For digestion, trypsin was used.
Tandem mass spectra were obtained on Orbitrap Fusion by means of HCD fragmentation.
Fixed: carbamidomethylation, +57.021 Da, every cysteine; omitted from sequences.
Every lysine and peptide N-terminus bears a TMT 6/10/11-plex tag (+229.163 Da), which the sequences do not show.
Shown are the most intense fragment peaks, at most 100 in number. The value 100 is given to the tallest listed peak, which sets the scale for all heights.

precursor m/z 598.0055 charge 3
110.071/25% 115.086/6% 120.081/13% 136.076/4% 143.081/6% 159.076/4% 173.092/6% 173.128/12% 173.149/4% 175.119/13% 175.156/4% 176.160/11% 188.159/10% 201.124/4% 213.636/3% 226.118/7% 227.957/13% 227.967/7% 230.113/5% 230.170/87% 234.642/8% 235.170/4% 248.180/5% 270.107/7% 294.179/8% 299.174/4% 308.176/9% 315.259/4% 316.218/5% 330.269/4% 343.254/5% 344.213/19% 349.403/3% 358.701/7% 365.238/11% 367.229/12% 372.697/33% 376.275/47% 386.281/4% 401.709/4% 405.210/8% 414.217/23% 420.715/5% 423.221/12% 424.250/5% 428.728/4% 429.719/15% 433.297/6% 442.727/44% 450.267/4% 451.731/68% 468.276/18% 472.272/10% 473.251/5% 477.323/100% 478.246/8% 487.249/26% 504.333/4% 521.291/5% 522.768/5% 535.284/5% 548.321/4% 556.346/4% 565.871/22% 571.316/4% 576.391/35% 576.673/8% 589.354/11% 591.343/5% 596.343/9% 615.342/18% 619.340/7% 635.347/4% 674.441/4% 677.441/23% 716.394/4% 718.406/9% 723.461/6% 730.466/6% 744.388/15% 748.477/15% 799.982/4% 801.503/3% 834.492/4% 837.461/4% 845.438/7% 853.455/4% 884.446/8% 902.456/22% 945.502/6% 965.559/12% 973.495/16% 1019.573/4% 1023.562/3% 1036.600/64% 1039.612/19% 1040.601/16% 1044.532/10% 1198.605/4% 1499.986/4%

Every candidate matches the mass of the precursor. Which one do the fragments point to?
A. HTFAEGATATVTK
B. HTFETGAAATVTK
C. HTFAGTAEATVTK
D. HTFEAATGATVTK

Candidate B.

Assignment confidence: 0.99
Annotated peaks:
110.071  H immonium
115.086  AA-CO internal
120.081  F immonium
143.081  AA internal
159.076  TG internal
173.092  AT internal
173.128  TV-CO internal
201.124  TV internal
230.113  TGA internal
230.170  whole tag
234.642  b_2++
299.174  b_3-H2O++
308.176  b_3++
367.229  b_1
372.697  b_4++
376.275  y_1
414.217  b_5-H2O++
423.221  b_5++
442.727  b_6-H2O++
450.267  b_2-H2O
451.731  b_6++
468.276  b_2
477.323  y_2
478.246  b_7-H2O++
487.249  b_7++
522.768  b_8++
576.391  y_3
615.342  b_3
677.441  y_4
716.394  a_4
730.466  y_5-H2O
744.388  b_4
748.477  y_5
801.503  y_6-H2O
845.438  b_5
884.446  b_6-H2O
902.456  b_6
945.502  a_7
973.495  b_7
1044.532  b_8
1198.605  b_10-H2O